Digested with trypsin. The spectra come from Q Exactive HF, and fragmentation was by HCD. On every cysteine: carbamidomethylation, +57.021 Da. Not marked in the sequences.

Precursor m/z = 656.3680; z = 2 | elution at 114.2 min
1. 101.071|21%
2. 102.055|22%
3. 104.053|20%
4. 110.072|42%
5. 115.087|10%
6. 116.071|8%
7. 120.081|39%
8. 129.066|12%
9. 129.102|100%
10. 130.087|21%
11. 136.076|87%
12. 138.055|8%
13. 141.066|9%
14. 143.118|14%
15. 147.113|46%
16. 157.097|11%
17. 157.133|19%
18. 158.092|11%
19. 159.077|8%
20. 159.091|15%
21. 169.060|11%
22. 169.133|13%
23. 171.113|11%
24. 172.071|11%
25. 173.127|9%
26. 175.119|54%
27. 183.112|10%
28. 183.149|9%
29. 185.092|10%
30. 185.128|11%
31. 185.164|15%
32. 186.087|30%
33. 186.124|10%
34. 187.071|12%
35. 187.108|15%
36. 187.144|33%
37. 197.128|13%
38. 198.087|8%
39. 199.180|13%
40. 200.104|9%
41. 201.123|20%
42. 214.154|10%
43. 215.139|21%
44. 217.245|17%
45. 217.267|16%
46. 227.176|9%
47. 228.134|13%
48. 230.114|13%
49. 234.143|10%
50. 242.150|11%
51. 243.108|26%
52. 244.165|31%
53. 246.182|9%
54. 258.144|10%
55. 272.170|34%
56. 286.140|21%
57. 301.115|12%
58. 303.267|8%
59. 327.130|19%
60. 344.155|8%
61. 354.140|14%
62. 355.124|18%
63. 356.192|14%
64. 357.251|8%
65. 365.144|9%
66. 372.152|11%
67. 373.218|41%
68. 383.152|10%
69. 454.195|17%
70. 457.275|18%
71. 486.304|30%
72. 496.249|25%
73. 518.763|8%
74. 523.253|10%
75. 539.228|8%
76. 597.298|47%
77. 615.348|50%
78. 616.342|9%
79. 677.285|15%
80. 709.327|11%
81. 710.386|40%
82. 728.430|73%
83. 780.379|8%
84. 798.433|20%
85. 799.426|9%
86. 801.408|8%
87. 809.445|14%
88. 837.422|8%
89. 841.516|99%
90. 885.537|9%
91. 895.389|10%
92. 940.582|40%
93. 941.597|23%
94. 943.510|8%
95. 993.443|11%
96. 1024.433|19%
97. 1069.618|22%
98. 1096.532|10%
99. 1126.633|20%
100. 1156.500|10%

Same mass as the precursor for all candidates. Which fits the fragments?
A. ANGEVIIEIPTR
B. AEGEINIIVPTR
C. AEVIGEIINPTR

Choose A, ANGEVIIEIPTR.

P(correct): 99%
What each peak is: 841.52 y7; 728.43 y6; 175.12 y1; 615.35 y5; 373.22 y3; 940.58 y8; 186.09 b2; 486.30 y4; 243.11 b3; 102.06 E immonium; 1069.62 y9; 286.14 internal GEV; 1126.63 y10; 355.12 b4-NH3; 454.20 b5-NH3; 354.14 b4-H2O; 356.19 y3-NH3; 301.12 internal NGE; 158.09 a2; 372.15 b4; 169.06 b2-NH3; 344.16 a4